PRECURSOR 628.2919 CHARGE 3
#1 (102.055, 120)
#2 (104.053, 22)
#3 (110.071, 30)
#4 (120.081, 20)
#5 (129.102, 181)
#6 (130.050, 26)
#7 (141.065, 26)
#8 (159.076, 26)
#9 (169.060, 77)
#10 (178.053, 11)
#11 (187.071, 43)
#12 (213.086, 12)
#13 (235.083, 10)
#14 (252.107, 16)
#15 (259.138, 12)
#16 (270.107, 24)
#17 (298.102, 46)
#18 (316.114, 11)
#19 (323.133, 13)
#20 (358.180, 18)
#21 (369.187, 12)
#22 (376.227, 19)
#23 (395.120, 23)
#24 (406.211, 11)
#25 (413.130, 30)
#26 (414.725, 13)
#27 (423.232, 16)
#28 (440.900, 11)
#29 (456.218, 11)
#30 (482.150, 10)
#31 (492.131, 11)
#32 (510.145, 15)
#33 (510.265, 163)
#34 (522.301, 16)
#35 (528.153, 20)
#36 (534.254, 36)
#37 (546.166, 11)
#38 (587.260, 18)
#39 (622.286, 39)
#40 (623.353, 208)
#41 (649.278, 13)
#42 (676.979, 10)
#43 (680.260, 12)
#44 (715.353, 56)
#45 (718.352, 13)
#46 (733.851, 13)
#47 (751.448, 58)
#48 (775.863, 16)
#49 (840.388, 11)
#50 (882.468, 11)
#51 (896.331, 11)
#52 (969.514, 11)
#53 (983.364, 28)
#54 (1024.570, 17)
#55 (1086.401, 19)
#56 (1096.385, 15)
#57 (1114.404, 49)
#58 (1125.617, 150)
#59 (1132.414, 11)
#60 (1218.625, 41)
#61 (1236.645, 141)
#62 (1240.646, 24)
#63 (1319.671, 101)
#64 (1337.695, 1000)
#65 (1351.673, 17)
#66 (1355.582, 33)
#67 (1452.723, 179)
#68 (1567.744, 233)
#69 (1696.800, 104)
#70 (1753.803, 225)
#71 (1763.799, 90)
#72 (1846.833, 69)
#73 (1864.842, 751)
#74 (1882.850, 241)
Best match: EGEDDPDRSMKLSFRT - 0.99
Elemental formula: C77H123N23O30S | Share of listed intensity explained: 69% | Bond coverage: 13 of 15 | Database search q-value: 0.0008 | Protein: Chromogranin-A (Chga, P26339) | Residues whose order the peaks leave open: S9-M10, F14-R15
Annotation: y3 +FRT (423.232), y4 +S (510.265), y5 +L (623.353), y6 +K (751.448), y6(2+) (376.227), y8 +SM (969.514), y9 +R (1125.617), y10 +D (1240.646), y11 +P (1337.695), y12 +D (1452.723), y13 +D (1567.744), y14 +E (1696.800), y15 +G (1753.803), b2 +EG (187.071), b3 +E (316.114), b5 +DD (546.166), b10 (1132.414), b15 (1763.799), y2-NH3 (259.138), y3-NH3 (406.211), y11-H2O (1319.671), y12-NH3(2+) (718.352), y13-NH3(2+) (775.863), y14-NH3(2+) (840.388), b2-H2O (169.060), b3-H2O (298.102), b4-H2O (413.130), b5-H2O (528.153), b8-H2O (896.331), b9-H2O (983.364), b10-H2O (1114.404), b12-H2O (1355.582), a1 (102.055), a2 (159.076), prec-H2O(3+) (622.286), prec (1882.850), internal DP (213.086), internal PDR (369.187), internal PDRS (456.218), internal PDRSM (587.260), internal PDRSMK (715.353), imm(M) (104.053), imm(F) (120.081)

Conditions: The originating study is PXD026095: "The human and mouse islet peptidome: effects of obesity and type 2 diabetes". The study covers Homo sapiens and Mus musculus. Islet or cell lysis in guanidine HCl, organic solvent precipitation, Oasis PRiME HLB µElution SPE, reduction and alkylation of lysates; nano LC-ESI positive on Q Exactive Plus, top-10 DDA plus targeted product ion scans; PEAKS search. The workflow contained no protease digestion step.